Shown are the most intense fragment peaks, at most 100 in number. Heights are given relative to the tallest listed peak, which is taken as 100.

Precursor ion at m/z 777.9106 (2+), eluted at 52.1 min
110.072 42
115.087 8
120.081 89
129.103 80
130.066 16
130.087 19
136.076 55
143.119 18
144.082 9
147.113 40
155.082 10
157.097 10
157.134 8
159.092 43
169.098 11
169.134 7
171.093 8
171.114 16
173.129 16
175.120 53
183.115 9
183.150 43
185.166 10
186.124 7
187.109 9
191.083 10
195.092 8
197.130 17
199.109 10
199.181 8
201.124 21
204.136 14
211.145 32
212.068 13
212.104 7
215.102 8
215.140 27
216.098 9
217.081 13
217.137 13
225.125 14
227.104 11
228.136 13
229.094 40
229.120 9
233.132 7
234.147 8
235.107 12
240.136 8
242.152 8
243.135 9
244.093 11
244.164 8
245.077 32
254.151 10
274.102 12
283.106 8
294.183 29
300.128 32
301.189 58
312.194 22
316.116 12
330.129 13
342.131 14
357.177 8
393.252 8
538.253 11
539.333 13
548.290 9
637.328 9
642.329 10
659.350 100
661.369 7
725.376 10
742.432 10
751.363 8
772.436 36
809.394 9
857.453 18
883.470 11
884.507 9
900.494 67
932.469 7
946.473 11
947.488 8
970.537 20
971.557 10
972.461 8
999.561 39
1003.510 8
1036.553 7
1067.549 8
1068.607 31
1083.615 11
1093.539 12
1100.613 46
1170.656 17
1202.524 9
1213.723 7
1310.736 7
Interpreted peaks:
  175.120 y1+ +R
  659.350 y6+
  772.436 y7+ +L
  900.494 y8+ +Q
  999.561 y9+ +V
  1100.613 y10+ +T
  245.077 b2+ +DE
  342.131 b3+ +P
  642.329 y6-NH3+
  883.470 y8-NH3+
  538.253 b5-H2O+
  637.328 b6-H2O+
  217.081 a2+
  294.183 internal PLT-H2O
  312.194 internal PLT
First choice: DEPLTVQLPGTQTR
Posterior probability: 99%
Lower-ranked matches: nothing close
Molecular formula: C66H111N19O24; Monoisotopic mass: 1553.8049 Da; Bond coverage: 8 of 13; Observed mass: 1553.807 Da; Residues whose order the peaks leave open: D1-E2, P9-T13

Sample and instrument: For digestion, trypsin was used. The fragments were produced by HCD.